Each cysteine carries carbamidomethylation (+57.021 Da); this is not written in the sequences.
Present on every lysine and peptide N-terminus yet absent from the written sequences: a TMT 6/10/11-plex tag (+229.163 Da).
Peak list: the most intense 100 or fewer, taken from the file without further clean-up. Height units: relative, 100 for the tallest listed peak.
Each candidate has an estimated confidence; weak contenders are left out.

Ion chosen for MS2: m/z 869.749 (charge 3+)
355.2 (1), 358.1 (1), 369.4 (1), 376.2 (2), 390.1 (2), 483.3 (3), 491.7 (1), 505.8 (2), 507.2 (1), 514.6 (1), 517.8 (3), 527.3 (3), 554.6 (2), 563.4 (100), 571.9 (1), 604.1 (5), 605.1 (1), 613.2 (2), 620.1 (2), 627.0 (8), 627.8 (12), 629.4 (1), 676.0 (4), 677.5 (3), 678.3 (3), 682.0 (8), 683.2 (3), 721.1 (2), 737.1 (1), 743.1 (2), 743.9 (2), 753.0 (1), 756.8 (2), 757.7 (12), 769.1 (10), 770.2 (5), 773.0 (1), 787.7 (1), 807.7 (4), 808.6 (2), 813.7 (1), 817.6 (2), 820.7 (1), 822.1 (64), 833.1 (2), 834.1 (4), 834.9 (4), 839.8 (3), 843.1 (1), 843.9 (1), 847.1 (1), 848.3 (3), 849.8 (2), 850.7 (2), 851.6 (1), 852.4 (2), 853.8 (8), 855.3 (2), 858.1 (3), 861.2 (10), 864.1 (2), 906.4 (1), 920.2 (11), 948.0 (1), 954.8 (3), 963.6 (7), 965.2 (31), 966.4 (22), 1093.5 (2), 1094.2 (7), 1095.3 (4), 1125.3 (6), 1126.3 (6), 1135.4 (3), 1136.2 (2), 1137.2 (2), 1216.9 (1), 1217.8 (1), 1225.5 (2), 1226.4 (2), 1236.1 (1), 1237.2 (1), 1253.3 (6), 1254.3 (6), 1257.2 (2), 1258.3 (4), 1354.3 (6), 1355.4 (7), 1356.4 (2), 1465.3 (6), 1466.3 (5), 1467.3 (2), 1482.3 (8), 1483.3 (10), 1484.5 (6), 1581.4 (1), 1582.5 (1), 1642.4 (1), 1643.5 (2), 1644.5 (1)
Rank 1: RGFFICDQPYEPVSPYSCR
Est. probability: 0.99
Not ruled out: none
PTMs: only the fixed ones | Chemical formula: C114[13C]4H172N29[15N]O33S2 | Calculated mass: 2606.2249 Da | Share of listed intensity explained: 61% | Cleavages seen: 6 of 18 | Organism: Mus musculus | Measured neutral mass: 2606.225 Da | Stretches of unproven order: R1-D7, P9-Y10, P12-V13, P15-R19
Annotated peaks:
563.4 → b7++
822.1 → b11++
965.2 → y8
966.4 → y8 M+1
757.7 → b10++
627.8 → b8++
920.2 → b13++
861.2 → b12-H2O++
769.1 → y6
1482.3 → y12
682.0 → y5
1094.2 → y9
1253.3 → b8
1354.3 → y11
1125.3 → b7
770.2 → y6 M+1
1095.3 → y9 M+1
683.2 → y5 M+1
677.5 → y11++
833.1 → b5-NH3

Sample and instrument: Sample: Mus musculus. The protein sample was treated with trypsin for digestion. Fragmentation: CID. Low-resolution MS/MS; allow 0.5 m/z on fragment masses.